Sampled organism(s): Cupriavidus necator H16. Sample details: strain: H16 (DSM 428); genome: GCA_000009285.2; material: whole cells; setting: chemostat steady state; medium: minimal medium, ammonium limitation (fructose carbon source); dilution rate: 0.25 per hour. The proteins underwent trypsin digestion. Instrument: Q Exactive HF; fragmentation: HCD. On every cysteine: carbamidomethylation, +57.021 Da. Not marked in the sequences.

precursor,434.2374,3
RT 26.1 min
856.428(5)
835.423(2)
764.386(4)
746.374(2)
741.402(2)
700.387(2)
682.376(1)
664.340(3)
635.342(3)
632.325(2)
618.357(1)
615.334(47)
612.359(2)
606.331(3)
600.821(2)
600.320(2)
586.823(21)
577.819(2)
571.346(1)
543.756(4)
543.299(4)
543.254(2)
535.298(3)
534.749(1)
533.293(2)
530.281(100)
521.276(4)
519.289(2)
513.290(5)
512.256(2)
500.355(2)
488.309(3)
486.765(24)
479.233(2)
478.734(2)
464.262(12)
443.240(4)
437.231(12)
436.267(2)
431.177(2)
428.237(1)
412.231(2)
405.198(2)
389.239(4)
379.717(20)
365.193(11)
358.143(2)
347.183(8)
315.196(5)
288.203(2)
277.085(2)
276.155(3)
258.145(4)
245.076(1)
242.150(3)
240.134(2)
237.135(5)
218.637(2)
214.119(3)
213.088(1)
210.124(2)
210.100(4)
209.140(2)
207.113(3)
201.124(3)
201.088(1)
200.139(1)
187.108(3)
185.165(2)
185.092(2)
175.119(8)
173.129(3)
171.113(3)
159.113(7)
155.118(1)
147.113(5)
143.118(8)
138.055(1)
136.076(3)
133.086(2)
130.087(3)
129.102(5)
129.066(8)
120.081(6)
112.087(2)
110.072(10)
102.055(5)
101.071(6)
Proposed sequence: AGLSVDEVAQRR (confidence 99%)
Mods: none | Chemical formula: C53H93N19O19 | Calculated mass: 1299.6895 Da | Error: +0.7 ppm | Matched intensity: 65% | Backbone bonds with an ion: 8 of 11 | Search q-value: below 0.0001 | Taxon: Cupriavidus necator | Observed mass: 1299.690 Da | Order not shown by the fragments: V8-R11
Assignments: {"175.119": "y1 +R", "315.196": "y5^2+", "379.717": "y6^2+ +E", "437.231": "y7^2+ +D", "486.765": "y8^2+ +V", "530.281": "y9^2+ +S", "586.823": "y10^2+ +L", "615.334": "y11^2+ +G", "129.066": "b2 +AG", "242.150": "b3 +L", "513.290": "y4-NH3", "612.359": "y5-NH3", "741.402": "y6-NH3", "856.428": "y7-NH3", "521.276": "y9-H2O^2+", "577.819": "y10-H2O^2+", "606.331": "y11-H2O^2+", "101.071": "a2", "428.237": "p-H2O^3+", "143.118": "int(GL-CO)", "159.113": "int(SV-CO)", "171.113": "int(GL)", "173.129": "int(LS-CO)", "187.108": "int(SV)", "201.124": "int(LS)", "240.134": "int(GLS-H2O)", "245.076": "int(DE)", "258.145": "int(GLS)", "431.177": "int(SVDE)", "102.055": "imm. E", "112.087": "imm. R-NH3"}